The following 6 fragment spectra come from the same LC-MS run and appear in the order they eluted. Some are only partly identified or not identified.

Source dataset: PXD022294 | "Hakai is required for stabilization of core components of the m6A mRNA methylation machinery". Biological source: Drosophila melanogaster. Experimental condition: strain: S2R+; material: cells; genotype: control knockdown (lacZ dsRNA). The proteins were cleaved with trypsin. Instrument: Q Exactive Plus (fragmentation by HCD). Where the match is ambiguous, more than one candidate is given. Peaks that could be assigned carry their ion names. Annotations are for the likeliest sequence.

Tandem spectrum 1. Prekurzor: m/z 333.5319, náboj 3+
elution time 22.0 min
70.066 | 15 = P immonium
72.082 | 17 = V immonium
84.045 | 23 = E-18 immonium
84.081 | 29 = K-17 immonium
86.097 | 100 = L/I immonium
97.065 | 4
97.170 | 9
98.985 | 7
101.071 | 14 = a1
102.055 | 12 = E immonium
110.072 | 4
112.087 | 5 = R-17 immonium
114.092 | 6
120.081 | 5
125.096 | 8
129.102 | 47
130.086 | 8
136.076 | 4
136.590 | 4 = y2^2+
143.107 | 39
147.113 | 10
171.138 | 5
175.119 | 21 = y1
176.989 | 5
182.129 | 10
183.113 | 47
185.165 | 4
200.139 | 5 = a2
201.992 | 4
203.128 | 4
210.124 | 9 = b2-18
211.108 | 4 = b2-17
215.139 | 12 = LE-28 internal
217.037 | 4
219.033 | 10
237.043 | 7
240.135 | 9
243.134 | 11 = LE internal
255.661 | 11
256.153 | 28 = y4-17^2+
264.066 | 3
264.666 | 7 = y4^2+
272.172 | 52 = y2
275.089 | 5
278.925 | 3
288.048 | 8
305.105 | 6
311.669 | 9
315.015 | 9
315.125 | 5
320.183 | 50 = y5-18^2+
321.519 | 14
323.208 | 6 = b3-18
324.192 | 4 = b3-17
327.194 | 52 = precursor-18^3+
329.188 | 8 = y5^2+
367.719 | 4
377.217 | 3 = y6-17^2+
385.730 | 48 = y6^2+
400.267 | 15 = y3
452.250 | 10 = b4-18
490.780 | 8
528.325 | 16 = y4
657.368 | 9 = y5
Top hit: QVLEQKPR selected as M+1
How sure: confident
Alternatives: -
Taxon: Drosophila melanogaster
Measured neutral mass: 997.574 Da (M+1 peak)
Stretches of unproven order: Q1-V2

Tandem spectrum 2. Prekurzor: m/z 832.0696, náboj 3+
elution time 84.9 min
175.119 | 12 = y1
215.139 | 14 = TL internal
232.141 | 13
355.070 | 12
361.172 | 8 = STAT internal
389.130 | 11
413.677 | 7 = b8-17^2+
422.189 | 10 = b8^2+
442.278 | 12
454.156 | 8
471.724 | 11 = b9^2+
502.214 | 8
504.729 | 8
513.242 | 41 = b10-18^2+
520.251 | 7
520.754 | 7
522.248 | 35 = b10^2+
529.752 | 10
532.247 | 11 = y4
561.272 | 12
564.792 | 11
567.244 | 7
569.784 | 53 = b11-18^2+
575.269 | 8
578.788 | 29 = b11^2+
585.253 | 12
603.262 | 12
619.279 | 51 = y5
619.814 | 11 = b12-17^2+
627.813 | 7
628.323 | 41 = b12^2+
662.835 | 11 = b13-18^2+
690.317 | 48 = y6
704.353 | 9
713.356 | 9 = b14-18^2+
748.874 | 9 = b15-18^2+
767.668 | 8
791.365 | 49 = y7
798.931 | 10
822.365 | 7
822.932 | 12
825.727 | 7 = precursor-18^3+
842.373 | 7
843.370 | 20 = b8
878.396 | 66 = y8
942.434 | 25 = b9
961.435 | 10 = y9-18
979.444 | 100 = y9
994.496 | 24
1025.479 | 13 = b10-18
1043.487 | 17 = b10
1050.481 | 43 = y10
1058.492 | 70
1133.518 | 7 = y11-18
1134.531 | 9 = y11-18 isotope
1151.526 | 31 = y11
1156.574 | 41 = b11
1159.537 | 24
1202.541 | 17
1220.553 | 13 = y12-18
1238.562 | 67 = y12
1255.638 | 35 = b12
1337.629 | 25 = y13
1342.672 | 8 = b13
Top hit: SQRGEGNNVTLVSTATSTASNNER selected as M+1
How sure: confident
Alternatives: -
Taxon: Drosophila melanogaster
Measured neutral mass: 2493.187 Da (M+1 peak)
Stretches of unproven order: S1-N8, N21-E23

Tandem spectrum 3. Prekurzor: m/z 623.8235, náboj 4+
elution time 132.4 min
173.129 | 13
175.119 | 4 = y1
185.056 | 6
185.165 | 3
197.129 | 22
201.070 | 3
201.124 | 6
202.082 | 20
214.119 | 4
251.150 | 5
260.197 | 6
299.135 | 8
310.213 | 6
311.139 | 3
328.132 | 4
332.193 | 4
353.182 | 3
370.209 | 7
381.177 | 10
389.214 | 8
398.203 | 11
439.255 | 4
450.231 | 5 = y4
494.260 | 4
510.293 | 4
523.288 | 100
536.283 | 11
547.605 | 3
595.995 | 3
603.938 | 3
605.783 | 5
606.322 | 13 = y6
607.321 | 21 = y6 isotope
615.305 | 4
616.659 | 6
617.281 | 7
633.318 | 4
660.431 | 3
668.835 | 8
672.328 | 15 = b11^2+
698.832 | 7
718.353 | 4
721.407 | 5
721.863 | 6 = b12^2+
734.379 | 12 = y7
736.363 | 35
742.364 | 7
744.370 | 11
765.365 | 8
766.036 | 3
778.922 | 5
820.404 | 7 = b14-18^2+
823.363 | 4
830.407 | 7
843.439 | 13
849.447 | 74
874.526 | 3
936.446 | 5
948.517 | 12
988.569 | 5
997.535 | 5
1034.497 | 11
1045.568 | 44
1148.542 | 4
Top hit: HSYWQDRGTLVVQSVQGVSSTR selected as M+2
How sure: possible
Alternatives: -
Measured neutral mass: 2491.265 Da (M+2 peak)

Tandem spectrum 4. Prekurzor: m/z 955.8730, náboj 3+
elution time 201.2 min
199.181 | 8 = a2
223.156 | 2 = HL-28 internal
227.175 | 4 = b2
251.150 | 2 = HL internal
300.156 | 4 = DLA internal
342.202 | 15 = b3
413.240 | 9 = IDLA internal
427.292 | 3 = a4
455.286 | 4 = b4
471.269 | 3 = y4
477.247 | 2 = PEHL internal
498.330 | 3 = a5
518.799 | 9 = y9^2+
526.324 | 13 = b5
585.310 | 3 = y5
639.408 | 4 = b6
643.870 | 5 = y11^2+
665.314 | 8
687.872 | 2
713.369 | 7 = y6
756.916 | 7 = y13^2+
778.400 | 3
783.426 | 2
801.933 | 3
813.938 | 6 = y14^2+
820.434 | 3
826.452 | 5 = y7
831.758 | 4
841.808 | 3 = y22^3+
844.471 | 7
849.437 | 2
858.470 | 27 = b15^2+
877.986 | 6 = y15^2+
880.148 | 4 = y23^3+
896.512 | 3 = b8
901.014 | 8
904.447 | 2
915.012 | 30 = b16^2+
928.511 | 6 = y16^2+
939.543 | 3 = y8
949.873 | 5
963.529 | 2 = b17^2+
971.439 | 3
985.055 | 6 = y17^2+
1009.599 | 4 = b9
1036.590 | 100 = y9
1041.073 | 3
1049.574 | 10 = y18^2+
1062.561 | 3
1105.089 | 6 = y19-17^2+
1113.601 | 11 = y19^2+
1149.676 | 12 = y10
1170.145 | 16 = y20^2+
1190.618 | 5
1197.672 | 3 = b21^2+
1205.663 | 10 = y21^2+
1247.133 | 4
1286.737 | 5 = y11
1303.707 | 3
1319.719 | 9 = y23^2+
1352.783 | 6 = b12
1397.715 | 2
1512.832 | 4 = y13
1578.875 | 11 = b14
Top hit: LIDLALQELTKNPEHLPLIQNPAQR selected as M+1
How sure: confident
Alternatives: -
Taxon: Drosophila melanogaster
Measured neutral mass: 2864.597 Da (M+1 peak)
Stretches of unproven order: P13-E14, P22-R25

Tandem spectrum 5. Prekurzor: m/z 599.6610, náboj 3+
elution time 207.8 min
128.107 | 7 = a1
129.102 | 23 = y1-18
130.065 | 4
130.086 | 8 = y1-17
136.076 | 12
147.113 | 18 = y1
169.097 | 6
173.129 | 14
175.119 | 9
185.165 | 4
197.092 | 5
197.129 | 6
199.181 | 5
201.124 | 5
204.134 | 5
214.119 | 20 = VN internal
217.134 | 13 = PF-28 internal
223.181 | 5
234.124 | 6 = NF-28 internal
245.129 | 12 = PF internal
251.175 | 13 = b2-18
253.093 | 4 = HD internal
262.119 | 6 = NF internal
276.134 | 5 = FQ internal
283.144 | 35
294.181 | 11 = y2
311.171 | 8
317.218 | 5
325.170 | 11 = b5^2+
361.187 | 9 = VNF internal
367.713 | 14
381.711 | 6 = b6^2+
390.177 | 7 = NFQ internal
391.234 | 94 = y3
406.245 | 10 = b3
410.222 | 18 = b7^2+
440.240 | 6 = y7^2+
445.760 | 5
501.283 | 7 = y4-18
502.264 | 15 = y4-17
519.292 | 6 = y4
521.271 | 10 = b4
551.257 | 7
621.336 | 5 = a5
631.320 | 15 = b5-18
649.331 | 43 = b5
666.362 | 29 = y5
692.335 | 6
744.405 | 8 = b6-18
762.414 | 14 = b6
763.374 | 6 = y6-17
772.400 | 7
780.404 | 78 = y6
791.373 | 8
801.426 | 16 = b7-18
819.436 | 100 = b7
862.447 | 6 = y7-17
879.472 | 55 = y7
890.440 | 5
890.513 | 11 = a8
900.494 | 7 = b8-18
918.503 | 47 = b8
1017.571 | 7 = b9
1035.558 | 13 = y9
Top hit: (+42.01)-LLHDQLGVVNFQPFK
How sure: likely
Alternatives: -
Measured neutral mass: 1795.961 Da

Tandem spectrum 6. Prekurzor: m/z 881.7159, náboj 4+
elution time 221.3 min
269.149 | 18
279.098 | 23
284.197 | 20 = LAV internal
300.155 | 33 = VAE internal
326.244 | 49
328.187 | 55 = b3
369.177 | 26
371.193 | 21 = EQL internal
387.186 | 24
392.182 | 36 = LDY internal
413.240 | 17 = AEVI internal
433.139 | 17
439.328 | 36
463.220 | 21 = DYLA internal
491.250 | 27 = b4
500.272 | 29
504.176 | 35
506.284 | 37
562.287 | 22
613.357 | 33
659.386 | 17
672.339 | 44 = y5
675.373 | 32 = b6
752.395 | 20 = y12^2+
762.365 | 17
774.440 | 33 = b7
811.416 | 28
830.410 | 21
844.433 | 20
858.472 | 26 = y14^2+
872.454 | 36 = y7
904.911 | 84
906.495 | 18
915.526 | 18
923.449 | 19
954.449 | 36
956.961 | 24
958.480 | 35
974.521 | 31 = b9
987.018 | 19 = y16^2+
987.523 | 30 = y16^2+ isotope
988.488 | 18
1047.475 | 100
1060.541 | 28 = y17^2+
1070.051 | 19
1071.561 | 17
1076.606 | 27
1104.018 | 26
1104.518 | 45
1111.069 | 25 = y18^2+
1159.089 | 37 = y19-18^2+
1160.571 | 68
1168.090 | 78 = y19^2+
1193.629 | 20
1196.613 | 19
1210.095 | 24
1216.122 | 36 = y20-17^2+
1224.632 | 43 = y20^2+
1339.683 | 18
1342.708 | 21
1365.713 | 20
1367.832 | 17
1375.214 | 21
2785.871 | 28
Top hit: VLDYLAVAEVINTM(+15.99)EQLVQFLKDLSPC(+125.05)LSK selected as M+3
How sure: probable
Alternatives: -
Taxon: Drosophila melanogaster
Measured neutral mass: 3522.834 Da (M+3 peak)
Stretches of unproven order: V1-D3, L5-A6, A8-E9, E15-Q16, L17-V18, Q19-D23, L24-S25, P26-K30